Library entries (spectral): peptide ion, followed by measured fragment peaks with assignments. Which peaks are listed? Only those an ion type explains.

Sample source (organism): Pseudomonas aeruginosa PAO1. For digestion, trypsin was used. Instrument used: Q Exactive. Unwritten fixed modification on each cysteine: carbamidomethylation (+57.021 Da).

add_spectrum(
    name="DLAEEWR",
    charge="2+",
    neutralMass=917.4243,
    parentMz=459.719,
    peak_list=[(158.092, 40, "y1-17"), (159.091, 57, "immonium W"), (173.092, 32, "internal AE-28"), (175.119, 112, "y1"), (201.087, 50, "internal AE"), (201.123, 1000, "a2"), (211.107, 10, "b2-18"), (229.118, 198, "b2"), (300.155, 22, "b3"), (330.129, 32, "internal AEE"), (344.171, 78, "y2-17"), (361.197, 273, "y2"), (472.230, 18, "y3-18"), (473.217, 15, "y3-17"), (490.240, 138, "y3"), (601.271, 34, "y4-18"), (619.280, 200, "y4"), (672.308, 14, "y5-18"), (673.296, 20, "y5-17"), (690.318, 624, "y5")]
)
Match confidence: 0.99

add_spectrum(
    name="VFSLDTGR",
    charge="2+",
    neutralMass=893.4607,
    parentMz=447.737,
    peak_list=[(158.092, 80, "y1-17"), (173.128, 143, "internal SL-28"), (175.119, 165, "y1"), (201.123, 102, "internal SL"), (207.112, 21, "internal FS-28"), (215.113, 31, "y2-17"), (219.148, 578, "a2"), (229.118, 19, "internal LD"), (232.140, 28, "y2"), (235.107, 23, "internal FS"), (247.144, 112, "b2"), (316.162, 91, "b3-18"), (333.187, 605, "y3"), (431.189, 21, "y4-17"), (561.299, 132, "y5"), (630.322, 25, "y6-18"), (631.309, 27, "y6-17"), (648.330, 1000, "y6"), (777.384, 37, "y7-18"), (795.398, 176, "y7")]
)
Match confidence: 0.99